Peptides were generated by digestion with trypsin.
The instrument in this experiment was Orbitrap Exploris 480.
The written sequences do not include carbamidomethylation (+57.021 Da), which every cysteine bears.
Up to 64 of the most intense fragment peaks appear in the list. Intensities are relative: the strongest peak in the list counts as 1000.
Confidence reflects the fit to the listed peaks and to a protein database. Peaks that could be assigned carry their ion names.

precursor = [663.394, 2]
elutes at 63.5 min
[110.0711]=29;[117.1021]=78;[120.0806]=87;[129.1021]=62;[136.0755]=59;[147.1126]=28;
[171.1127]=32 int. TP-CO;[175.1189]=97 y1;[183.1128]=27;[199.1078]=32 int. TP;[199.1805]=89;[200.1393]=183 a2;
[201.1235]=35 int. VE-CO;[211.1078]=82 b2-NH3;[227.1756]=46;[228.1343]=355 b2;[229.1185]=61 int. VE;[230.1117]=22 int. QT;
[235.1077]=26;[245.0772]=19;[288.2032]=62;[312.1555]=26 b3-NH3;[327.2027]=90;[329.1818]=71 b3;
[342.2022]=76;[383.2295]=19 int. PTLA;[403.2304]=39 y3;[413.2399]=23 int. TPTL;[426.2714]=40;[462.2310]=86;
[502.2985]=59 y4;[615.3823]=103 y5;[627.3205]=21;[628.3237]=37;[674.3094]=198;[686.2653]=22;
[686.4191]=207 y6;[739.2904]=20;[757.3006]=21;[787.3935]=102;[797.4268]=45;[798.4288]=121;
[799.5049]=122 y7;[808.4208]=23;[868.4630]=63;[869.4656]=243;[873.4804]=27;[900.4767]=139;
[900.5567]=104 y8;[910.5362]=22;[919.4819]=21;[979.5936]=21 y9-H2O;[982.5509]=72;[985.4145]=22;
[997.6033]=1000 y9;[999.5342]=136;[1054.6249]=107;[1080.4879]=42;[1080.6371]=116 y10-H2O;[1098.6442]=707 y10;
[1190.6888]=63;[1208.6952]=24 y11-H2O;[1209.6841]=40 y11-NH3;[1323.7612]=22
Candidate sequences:
#1 VQTPTLALVVER (very high, 99%)
Modifications: none; Formula: C59H104N16O18; Explained intensity: 59%; Backbone bonds with an ion: 9 of 11; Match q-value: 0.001; Stretches of unproven order: V1-Q2, V10-E11